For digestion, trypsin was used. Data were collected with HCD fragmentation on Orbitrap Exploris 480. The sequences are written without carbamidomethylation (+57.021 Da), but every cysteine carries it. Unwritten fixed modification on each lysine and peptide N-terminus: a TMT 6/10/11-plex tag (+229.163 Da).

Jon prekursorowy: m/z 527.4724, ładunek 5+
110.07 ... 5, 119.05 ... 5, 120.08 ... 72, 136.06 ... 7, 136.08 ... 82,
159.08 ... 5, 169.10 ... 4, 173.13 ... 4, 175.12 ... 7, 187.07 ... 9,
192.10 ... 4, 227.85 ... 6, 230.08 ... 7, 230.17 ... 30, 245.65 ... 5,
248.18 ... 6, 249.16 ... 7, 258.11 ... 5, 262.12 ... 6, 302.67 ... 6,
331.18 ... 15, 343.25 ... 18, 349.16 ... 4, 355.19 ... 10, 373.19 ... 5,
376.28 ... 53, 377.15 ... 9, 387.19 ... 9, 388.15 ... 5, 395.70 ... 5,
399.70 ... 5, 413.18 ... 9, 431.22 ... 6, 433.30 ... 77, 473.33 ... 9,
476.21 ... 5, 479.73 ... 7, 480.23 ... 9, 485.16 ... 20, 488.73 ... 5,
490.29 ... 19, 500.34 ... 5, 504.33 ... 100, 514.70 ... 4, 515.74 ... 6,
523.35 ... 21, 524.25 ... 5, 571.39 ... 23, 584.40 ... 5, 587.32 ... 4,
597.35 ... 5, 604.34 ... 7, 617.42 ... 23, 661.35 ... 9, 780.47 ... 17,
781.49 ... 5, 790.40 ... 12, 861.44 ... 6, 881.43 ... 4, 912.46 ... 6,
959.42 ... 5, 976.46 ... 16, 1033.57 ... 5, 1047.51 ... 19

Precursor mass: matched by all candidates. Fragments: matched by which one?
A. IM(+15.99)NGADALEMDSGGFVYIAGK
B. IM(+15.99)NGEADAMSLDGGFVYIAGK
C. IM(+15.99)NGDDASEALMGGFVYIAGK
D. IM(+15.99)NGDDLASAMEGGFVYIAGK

B; IM(+15.99)NGEADAMSLDGGFVYIAGK.

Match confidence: almost certain, 99%
Marked peaks:
m/z 376.28: y1
m/z 433.30: y2
m/z 504.33: y3
m/z 617.42: y4
m/z 780.47: y5
m/z 343.25: b1
m/z 490.29: b2
m/z 604.34: b3
m/z 661.35: b4
m/z 790.40: b5
m/z 861.44: b6
m/z 976.46: b7
m/z 1047.51: b8
m/z 587.32: b3-NH3
m/z 597.35: b4-CH4SO
m/z 912.46: b7-CH4SO
m/z 959.42: b7-NH3
m/z 159.08: int GE-CO
m/z 187.07: int GE
m/z 230.08: int DGG
m/z 258.11: int GEA
m/z 262.12: int GGF
m/z 377.15: int DGGF
m/z 120.08: imm F
m/z 136.08: imm Y
m/z 230.17: intact tag